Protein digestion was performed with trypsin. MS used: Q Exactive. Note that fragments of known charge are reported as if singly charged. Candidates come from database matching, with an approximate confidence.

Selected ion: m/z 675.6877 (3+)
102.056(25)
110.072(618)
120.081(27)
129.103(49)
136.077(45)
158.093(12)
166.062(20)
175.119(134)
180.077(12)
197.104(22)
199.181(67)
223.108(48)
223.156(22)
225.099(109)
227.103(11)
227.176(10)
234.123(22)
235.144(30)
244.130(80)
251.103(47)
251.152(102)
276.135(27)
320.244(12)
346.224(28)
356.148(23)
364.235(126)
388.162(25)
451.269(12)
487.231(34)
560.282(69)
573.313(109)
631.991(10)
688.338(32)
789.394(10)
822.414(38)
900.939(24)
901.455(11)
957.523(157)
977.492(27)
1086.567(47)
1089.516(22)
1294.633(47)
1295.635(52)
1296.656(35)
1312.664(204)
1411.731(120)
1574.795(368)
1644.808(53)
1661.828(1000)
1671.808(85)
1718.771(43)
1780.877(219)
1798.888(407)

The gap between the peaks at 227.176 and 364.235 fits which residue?
Subtraction gives 137.059, which matches the residue mass of histidine (H) (137.059).

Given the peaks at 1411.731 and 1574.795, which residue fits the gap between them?
The residue mass of tyrosine (Y) is 163.063, which matches the gap of 163.064.

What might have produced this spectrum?
ILHSYVPEEIRDGNQVR
Probability correct: 0.99

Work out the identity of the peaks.
y1 175.119
y5 573.313
y6 688.338
y8 957.523
y9 1086.567
y11 1312.664
y12 1411.731
y13 1574.795
y14 1661.828
y15 1798.888
b2 227.176
b3 364.235
b4 451.269
y1-NH3 158.093
y11-NH3 1295.635
y14-NH3 1644.808
y14-H2O 2+ 822.414
y15-H2O 1780.877
b3-H2O 346.224
a2 199.181
internal HS-CO 197.104
internal SY-CO 223.108
internal LH-CO 223.156
internal HS 225.099
internal PE 227.103
internal SY 251.103
internal LH 251.152
internal PEE 356.148
internal HSY 388.162
internal HSYV 487.231
imm. E 102.056
imm. H 110.072
imm. Y 136.077

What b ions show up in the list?
b2, b3 and b4.

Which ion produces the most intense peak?
Peak at m/z 1661.828, assigned y14: the last 14 residues (SYVPEEIRDGNQVR), charge 1+.

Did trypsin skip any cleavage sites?
missed=1; after R11.